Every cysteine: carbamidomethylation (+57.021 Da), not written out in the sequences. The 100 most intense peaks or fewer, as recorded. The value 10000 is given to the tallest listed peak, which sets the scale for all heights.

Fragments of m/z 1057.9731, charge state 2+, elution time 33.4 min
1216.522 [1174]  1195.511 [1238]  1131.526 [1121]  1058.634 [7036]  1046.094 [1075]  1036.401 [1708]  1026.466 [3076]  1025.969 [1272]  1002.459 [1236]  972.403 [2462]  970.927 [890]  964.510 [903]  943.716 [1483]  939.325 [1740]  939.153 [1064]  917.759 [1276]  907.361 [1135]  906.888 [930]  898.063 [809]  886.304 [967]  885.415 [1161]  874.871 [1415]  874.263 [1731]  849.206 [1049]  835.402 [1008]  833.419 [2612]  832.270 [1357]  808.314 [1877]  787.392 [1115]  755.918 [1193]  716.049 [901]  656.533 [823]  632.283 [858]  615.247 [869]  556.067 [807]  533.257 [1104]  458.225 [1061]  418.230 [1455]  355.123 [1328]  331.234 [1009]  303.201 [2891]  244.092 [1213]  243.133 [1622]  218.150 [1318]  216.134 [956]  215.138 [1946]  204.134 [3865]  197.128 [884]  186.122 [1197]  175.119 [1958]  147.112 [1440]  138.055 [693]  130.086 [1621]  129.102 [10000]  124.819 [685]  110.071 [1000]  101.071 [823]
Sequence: (pyro)-QFRTEM(ox)EDLMSSKDDVGK
Estimated confidence: highly likely
Modifications: cyclisation to pyroglutamate on the N-terminus and oxidation on M6
Calculated mass: 2113.9296 Da
Intensity explained: 42%
Backbone bonds with an ion: 8 of 17
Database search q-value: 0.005
Source protein: Myosin-9 (Myh9, Q8VDD5)
Protein's organism: Mus musculus
Neutral mass: 2113.932 Da
Stretches of unproven order: F2-D8, L9-M10, S11-K13
Peak annotations:
101.071,imm. Q
129.102,y1-H2O
130.086,y1-NH3
147.112,y1
186.122,y2-H2O
204.134,y2
303.201,y3
418.230,y4
458.225,int KDDV
533.257,y5
835.402,y8
906.888,b15(2+)
972.403,b8-CH4SO
1002.459,y17(2+)
1025.969,p-CH4SO(2+)
1026.466,p-CH4SO(2+) 13C
1036.401,b8
1216.522,b10-CH4SO

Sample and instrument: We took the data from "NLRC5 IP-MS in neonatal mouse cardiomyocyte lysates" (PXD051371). The sample was prepared from Mus musculus. For digestion, trypsin was used. Spectra were recorded on Q Exactive HF using HCD fragmentation.